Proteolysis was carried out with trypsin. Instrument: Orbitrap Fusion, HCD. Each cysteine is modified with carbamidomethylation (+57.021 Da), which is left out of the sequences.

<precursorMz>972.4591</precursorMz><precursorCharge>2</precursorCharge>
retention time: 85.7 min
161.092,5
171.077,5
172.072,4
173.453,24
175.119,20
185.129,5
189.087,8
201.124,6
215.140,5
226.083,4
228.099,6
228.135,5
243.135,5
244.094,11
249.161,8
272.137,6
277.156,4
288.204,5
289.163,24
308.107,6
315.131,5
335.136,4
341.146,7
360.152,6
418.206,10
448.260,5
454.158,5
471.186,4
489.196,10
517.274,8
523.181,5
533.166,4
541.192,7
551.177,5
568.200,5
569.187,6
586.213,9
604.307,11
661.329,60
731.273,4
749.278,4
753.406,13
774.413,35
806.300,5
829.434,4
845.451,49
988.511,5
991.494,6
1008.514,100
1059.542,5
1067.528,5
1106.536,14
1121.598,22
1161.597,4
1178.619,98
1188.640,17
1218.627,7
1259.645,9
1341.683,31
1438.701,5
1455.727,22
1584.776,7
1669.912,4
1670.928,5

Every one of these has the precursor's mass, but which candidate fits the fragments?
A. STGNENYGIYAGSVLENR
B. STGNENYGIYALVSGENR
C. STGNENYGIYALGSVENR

C: STGNENYGIYALGSVENR. Matched fragment ions of the b and y series: 14 for A, 15 for B and 17 for C.

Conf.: almost certain
Fragment assignments:
  161.09 a2
  171.08 b2-H2O
  172.07 internal GN
  175.12 y1
  185.13 internal AL
  189.09 b2
  226.08 internal NE-H2O
  228.10 b3-H2O
  244.09 internal NE
  249.16 internal IY-CO
  272.14 y2-NH3
  277.16 internal IY
  289.16 y2
  335.14 internal NYG
  360.15 b4
  418.21 y3
  471.19 b5-H2O
  489.20 b5
  517.27 y4
  586.21 b6-NH3
  604.31 y5
  661.33 y6
  749.28 b7-NH3
  774.41 y7
  806.30 b8-NH3
  845.45 y8
  991.49 y9-NH3
  1008.51 y9
  1121.60 y10
  1161.60 y11-NH3
  1178.62 y11
  1341.68 y12
  1438.70 y13-NH3
  1455.73 y13
  1584.78 y14